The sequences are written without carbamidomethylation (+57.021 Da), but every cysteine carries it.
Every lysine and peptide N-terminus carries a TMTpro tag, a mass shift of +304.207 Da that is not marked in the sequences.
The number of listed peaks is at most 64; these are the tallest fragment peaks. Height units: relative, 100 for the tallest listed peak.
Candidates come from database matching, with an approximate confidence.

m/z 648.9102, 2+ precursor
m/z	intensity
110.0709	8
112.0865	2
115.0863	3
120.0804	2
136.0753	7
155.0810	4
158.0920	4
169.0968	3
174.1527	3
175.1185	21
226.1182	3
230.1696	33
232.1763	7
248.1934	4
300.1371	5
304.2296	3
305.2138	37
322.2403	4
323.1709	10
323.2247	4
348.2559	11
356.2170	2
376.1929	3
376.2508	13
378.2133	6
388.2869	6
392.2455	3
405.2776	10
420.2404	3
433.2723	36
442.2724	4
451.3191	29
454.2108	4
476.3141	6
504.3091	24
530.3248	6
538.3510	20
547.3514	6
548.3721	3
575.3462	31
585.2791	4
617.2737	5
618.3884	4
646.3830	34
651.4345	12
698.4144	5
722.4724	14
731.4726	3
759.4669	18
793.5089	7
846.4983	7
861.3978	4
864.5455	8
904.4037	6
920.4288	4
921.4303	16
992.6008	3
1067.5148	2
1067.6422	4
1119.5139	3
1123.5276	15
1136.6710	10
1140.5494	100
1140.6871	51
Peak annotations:
ion	m/z
whole tag	305.2138
a1	405.2776
b1	433.2723
y1	451.3191
a2	476.3141
b2	504.3091
y2	538.3510
a3	547.3514
b3	575.3462
a4	618.3884
b4	646.3830
y3	651.4345
y4	722.4724
a5	731.4726
b5	759.4669
y5	793.5089
b6	846.4983
y6	864.5455
Possible identities:
1. QAAALSK: 99%
Modified residues: only the fixed ones; Chemical formula: C45[13C]14H103N11[15N]4O16; Monoisotopic mass: 1295.8058 Da; Bond coverage: 6 of 6; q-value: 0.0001

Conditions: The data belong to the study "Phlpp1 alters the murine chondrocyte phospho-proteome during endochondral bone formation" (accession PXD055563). Organism(s): Mus musculus. Sample details: material: chondrocytes; extract: total protein (unenriched); fraction: 10. The digesting enzyme was trypsin. Spectra were acquired on Orbitrap Fusion Lumos.